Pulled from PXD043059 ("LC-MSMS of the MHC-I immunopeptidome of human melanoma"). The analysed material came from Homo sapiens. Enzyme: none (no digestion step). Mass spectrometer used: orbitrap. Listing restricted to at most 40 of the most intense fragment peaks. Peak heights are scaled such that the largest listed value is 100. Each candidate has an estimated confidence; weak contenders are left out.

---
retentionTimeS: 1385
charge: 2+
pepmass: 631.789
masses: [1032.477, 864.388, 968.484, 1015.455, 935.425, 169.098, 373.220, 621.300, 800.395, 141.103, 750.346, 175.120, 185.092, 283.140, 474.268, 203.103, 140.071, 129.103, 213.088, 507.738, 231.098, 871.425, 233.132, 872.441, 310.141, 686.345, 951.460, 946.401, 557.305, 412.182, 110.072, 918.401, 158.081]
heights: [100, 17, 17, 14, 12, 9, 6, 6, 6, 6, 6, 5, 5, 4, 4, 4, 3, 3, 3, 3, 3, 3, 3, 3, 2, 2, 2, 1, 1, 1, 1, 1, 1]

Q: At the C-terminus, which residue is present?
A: Arginine, written R.

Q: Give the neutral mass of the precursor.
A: (m/z − 1.00728) × 2 = 1261.563 Da.

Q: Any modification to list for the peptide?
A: Yes, the peptide has oxidation on M7.

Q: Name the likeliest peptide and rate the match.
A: ETPANEM[Oxidation]TPTR
Match confidence: 99%

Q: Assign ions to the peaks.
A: 175.120 y1 | 373.220 y3 | 474.268 y4 | 621.300 y5 | 750.346 y6 | 864.388 y7 | 935.425 y8 | 1032.477 y9 | 231.098 b2 | 557.305 y5-CH4SO | 686.345 y6-CH4SO | 800.395 y7-CH4SO | 871.425 y8-CH4SO | 918.401 y8-NH3 | 968.484 y9-CH4SO | 1015.455 y9-NH3 | 507.738 y9-H2O++ | 213.088 b2-H2O | 310.141 b3-H2O | 203.103 a2 | 141.103 internal-PA-CO | 169.098 internal-PA | 283.140 internal-PAN | 412.182 internal-PANE